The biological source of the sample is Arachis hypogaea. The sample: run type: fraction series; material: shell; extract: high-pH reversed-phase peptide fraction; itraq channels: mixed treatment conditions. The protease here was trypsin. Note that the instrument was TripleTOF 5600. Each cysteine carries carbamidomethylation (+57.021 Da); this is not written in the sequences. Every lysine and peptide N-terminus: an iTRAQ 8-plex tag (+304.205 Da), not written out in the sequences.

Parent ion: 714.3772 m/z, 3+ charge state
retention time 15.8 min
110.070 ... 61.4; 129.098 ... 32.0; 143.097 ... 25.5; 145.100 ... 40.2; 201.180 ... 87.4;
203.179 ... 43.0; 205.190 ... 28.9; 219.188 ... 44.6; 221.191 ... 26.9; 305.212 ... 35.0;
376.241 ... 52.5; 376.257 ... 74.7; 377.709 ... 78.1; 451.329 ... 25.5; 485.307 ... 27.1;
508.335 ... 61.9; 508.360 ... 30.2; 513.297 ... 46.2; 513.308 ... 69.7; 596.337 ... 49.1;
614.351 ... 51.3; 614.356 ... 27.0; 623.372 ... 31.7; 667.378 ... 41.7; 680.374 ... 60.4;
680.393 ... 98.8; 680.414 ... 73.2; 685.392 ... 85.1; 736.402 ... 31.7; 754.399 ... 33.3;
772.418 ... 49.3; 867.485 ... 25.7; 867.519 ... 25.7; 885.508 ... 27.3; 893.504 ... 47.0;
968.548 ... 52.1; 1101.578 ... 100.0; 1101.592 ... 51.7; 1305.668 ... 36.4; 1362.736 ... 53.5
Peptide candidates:
1) AHTASLTDFGGVGDGK 99%
Molecular formula: C79[13C]14H149N25[15N]2O30
Calculated monoisotopic mass: 2140.1374 Da
Precursor error: -12.9 ppm
Share of listed intensity explained: 52%
Bond coverage: 11 of 15
Order not fixed by the main ion series: A1-H2, T7-D8, G11-V12, G15-K16
Fragment annotation: 110.07 imm(H) | 305.21 tag ion | 377.71 b5-18^2 | 485.31 a2 | 508.34 y2 | 513.31 b2 | 596.34 b3-18 | 614.36 b3 | 623.37 y3 | 667.38 b4-18 | 680.39 y4 | 685.39 b4 | 772.42 b5 | 867.49 b6-18 | 885.51 b6 | 893.50 y7 | 968.55 b7-18 | 1101.58 b8 | 1305.67 b10